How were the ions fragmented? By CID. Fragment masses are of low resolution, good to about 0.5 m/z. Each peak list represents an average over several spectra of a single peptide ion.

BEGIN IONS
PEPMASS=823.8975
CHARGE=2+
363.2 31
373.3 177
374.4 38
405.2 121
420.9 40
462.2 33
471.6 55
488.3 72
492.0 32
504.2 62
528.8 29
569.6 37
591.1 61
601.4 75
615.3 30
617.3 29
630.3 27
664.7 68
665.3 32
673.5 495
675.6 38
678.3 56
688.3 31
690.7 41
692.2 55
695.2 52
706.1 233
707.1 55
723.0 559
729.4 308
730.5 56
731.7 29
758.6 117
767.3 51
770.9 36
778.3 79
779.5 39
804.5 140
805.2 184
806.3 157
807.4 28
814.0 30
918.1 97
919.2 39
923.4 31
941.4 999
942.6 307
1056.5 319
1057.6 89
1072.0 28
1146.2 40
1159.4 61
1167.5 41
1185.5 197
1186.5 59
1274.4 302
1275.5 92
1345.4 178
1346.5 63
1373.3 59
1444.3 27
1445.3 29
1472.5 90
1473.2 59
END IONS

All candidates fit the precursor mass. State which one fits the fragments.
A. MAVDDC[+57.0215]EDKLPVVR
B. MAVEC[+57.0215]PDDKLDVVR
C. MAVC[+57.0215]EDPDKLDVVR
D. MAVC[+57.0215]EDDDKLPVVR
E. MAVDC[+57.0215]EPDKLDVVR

Best fit: C
Ion matches (b and y): 10 for A, 18 for B, 22 for C, 17 for D and 17 for E.

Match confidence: very high, 99%
Identified fragments:
| m/z | ion |
|---|---|
| 373.3 | y3 |
| 374.4 | y3 iso1 |
| 488.3 | y4 |
| 528.8 | y9++ |
| 591.1 | b5 |
| 601.4 | y5 |
| 673.5 | y11++ |
| 688.3 | b6-H2O |
| 706.1 | b6 |
| 707.1 | b6 iso1 |
| 723.0 | y12++ |
| 729.4 | y6 |
| 730.5 | y6 iso1 |
| 758.6 | y13++ |
| 918.1 | b8 |
| 919.2 | b8 iso1 |
| 923.4 | y8-H2O |
| 941.4 | y8 |
| 942.6 | y8 iso1 |
| 1056.5 | y9 |
| 1057.6 | y9 iso1 |
| 1159.4 | b10 |
| 1167.5 | y10-H2O |
| 1185.5 | y10 |
| 1186.5 | y10 iso1 |
| 1274.4 | b11 |
| 1275.5 | b11 iso1 |
| 1345.4 | y11 |
| 1346.5 | y11 iso1 |
| 1373.3 | b12 |
| 1472.5 | b13 |